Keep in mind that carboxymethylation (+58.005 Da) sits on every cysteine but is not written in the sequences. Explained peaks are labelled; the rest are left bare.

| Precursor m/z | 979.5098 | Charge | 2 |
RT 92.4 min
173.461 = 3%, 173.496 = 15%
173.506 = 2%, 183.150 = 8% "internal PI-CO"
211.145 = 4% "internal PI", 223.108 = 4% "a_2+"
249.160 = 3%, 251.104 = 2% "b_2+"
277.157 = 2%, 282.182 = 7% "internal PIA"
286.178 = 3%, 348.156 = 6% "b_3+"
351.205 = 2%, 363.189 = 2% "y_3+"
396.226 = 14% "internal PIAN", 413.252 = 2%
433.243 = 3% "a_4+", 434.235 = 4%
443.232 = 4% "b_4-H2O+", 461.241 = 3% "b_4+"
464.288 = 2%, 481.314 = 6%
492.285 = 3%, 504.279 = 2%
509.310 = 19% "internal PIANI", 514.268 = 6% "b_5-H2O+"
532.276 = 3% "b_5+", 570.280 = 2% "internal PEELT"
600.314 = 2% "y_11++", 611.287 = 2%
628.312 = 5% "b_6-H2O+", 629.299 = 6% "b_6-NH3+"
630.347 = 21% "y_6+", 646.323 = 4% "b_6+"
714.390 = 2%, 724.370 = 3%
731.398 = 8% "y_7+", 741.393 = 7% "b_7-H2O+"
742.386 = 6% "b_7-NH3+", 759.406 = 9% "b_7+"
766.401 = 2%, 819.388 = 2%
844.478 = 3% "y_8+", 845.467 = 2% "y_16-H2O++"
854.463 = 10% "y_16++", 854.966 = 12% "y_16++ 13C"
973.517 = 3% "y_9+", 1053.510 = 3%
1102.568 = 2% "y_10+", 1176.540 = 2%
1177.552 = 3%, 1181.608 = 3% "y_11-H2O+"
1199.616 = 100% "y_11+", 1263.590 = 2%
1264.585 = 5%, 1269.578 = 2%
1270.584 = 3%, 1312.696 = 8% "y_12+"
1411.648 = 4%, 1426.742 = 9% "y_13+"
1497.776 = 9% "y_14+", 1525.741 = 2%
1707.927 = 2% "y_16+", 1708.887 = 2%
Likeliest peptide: SYPIANIPEELTPVATDK 99%
Calculated mass: 1957.0044 Da
Bonds covered: 12 of 17
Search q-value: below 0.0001

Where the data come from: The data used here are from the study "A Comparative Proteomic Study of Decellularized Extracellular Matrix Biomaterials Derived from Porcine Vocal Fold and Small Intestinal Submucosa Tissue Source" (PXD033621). Sample origin: Sus scrofa. Experimental condition: material: vocal fold; treatment: native (not decellularized). The proteins had been digested by trypsin. Acquisition was done on Orbitrap Fusion.